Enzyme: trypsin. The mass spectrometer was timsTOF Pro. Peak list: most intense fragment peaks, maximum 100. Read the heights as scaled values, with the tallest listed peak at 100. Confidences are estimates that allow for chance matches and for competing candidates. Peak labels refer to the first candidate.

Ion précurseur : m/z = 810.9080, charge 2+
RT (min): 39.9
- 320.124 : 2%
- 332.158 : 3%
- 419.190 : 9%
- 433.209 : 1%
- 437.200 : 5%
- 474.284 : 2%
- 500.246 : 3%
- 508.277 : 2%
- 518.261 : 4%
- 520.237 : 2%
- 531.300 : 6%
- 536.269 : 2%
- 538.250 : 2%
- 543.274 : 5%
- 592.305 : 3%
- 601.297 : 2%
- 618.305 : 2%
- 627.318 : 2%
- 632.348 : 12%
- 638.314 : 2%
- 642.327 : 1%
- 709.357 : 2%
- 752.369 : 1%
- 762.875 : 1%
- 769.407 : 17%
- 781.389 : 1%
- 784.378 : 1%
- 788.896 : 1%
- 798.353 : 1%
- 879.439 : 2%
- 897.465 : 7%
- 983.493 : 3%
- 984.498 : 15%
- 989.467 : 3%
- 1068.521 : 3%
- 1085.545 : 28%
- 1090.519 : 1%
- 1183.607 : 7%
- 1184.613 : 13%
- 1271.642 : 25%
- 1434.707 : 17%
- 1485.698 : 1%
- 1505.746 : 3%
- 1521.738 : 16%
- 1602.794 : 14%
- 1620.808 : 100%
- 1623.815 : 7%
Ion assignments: precursor 1620.808 | y9 1085.545 | y11 1271.642 | y12 1434.707 | y6 769.407 | y13 1521.738 | y8 984.498 | y10 1184.613 | y5 632.348 | b4-H2O 419.190 | y7 897.465 | y4 531.300 | y9++ 543.274 | b4 437.200 | b5-H2O 518.261 | b9 989.467 | y9-NH3 1068.521 | b3-H2O 332.158 | y11-H2O++ 627.318 | y3 474.284 | b5 536.269 | a5 508.277 | y13-H2O++ 752.369 | b10 1090.519
Ranked matches:
1) VSYSVTSQHTGWIR [confident, 99%]
Mods: none
Calculated mass: 1619.8056 Da
Precursor error: -2.6 ppm
Explained intensity: 83%
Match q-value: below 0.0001
Protein match: Immunoglobulin heavy variable 4-3 (A0A8C1ZTB1)